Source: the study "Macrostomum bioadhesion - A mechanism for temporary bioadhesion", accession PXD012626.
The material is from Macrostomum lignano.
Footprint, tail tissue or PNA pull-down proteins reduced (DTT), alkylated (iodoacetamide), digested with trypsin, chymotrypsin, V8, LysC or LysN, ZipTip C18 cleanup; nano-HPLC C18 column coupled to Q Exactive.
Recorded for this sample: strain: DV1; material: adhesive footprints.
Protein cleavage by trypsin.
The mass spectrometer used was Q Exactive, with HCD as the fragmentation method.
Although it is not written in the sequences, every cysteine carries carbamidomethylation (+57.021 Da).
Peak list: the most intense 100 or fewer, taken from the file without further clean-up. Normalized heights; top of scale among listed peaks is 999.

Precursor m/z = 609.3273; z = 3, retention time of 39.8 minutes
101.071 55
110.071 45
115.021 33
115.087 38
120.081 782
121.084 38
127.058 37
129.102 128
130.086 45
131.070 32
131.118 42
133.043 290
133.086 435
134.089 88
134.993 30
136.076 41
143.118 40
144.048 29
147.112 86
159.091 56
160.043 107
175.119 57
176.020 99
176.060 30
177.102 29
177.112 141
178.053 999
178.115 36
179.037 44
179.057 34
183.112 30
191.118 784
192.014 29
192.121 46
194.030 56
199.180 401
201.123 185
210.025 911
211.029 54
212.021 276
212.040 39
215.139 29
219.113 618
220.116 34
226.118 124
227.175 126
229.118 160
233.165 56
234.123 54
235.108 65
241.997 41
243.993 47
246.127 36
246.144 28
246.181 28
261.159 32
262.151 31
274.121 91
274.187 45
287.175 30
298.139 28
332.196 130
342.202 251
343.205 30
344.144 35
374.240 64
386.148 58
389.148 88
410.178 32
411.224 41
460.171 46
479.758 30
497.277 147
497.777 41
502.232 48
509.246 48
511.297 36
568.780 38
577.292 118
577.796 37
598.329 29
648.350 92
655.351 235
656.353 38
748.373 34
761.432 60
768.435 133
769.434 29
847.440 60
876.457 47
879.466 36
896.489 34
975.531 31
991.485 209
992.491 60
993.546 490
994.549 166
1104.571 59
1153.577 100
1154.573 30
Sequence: AFILDICPQIGSHGAVK
Estimated confidence: 99%
Chemical formula: C82H132N22O23S
Error: +2.4 ppm
Explained intensity: 46%
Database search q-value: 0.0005
Order not fixed by the main ion series: A1-F2, L4-I6, G14-A15
Fragment ions:
147.11 y1+
246.18 y2+
374.24 y4+
511.30 y5+
598.33 y6+
655.35 y7+
768.44 y8+
896.49 y9+
993.55 y10+
497.28 y10++
1153.58 y11+
577.29 y11++
219.11 b2+
332.20 b3+
129.10 y1-H2O+
130.09 y1-NH3+
879.47 y9-NH3+
975.53 y10-H2O+
568.78 y11-NH3++
191.12 a2+
342.20 ILD internal
386.15 CPQ internal
389.15 DIC internal
502.23 LDIC internal
101.07 immonium Q
110.07 immonium H
120.08 immonium F
133.04 immonium C(cam)
121.08 immonium F isotope
192.12 a2+ isotope
220.12 b2+ isotope
343.21 ILD internal isotope
497.78 y10++ isotope
577.80 y11++ isotope
656.35 y7+ isotope
769.43 y8+ isotope
994.55 y10+ isotope
1154.57 y11+ isotope